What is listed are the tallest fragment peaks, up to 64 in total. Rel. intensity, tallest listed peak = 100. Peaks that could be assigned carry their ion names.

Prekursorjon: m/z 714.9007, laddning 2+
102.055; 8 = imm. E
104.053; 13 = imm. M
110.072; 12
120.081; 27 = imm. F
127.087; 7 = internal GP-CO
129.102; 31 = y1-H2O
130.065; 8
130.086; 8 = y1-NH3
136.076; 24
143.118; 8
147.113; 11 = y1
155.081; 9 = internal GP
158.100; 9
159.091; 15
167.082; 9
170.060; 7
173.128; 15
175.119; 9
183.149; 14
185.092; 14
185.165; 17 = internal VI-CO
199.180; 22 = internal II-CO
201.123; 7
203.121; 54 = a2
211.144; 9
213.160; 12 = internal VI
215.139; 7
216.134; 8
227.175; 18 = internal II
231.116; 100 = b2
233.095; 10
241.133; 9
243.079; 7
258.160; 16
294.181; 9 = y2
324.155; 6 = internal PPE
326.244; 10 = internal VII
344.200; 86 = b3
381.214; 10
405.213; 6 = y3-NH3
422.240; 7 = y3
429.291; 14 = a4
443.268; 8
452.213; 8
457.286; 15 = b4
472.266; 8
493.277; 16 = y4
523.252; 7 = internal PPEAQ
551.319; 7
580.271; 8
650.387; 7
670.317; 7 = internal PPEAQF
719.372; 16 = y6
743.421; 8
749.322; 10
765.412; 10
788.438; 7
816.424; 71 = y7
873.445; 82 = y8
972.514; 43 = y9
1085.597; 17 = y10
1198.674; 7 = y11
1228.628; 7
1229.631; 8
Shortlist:
#1 MVIIVGPPEAQFK (0.99)
Monoisotopic mass: 1427.7847 Da | Intensity explained: 70% | Bonds covered: 10 of 12 | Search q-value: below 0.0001

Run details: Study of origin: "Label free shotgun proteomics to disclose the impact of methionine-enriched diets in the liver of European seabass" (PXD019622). The sample derives from Dicentrarchus labrax. Digestion of the proteins employed trypsin. The instrument used was Q Exactive.